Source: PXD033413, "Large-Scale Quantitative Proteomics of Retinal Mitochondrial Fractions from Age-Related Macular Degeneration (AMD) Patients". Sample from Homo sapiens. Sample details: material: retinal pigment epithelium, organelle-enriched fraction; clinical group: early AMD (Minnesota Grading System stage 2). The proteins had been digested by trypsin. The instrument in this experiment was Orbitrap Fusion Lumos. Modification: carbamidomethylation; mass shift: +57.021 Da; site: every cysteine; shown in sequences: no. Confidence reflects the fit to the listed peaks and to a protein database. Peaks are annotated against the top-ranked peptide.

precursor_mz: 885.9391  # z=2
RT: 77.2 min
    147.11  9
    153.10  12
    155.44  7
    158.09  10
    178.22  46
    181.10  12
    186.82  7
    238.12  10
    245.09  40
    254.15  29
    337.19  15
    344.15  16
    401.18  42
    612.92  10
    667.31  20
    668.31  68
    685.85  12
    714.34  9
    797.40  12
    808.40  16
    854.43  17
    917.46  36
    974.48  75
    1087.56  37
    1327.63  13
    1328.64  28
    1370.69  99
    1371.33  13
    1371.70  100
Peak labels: 147.11 y1, 245.09 int. PM(ox), 254.15 b3, 337.19 b4-CH4SO, 401.18 b4, 685.85 y12++, 797.40 b7, 854.43 b8, 917.46 y8, 974.48 y9, 1087.56 y10, 1370.69 y12, 1371.70 y12 isotope
Peptide call: VGPM(ox)PWLGPQTDESIK
P(correct): 90%
Modified residues: oxidation on M4
Molecular formula: C79H123N19O25S
Theoretical neutral mass: 1769.8658 Da
Precursor mass error: -1.2 ppm
Cleavages seen: 6 of 15
Source protein: Ferrochelatase, mitochondrial (FECH, P22830)
Residues: 305-320
Taxon: Homo sapiens
Neutral mass: 1769.864 Da
Order not shown by the fragments: V1-P3, P5-W6, P9-I15